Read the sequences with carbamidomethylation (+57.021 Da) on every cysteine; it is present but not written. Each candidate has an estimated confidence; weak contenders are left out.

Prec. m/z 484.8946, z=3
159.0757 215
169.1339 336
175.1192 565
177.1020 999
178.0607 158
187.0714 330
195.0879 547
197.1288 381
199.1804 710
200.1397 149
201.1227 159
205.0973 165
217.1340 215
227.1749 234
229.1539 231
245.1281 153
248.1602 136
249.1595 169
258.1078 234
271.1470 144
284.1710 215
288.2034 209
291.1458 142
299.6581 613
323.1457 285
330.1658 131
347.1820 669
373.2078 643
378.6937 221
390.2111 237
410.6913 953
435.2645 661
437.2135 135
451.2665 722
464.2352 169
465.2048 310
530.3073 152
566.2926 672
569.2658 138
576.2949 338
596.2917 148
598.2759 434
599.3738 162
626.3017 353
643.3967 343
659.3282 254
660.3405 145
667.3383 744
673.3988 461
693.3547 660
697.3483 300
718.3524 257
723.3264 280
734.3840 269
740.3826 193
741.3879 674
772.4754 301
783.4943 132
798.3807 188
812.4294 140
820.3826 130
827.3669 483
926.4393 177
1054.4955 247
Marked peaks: 175.1192 [y1] | 288.2034 [y2] | 451.2665 [y3] | 566.2926 [y4] | 667.3383 [y5] | 827.3669 [y6] | 926.4393 [y7] | 1054.4955 [y8] | 205.0973 [b2] | 626.3017 [b6] | 177.1020 [a2] | 323.1457 [int(GHQ)]
Possible sequences:
#1 GFGHQVCTDYLR (0.99)
Modifications: only the fixed ones
Elemental formula: C63H93N19O19S
Theoretical neutral mass: 1451.6616 Da
Precursor mass error: +0.3 ppm
Matched intensity: 26%
Backbone bonds with an ion: 9 of 11
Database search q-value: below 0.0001
Residues the ladder does not order: G1-F2, G3-H4

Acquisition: Taxonomy: Aquifex aeolicus. Conditions of this sample: strain: VF5; material: cells; medium: SME mineral medium with thiosulfate under H2/CO2; time: late exponential phase; extract: total protein extract (5% SDS), S-Trap digestion. The proteins underwent trypsin digestion. For these measurements the instrument was Q Exactive and fragmentation was done by HCD.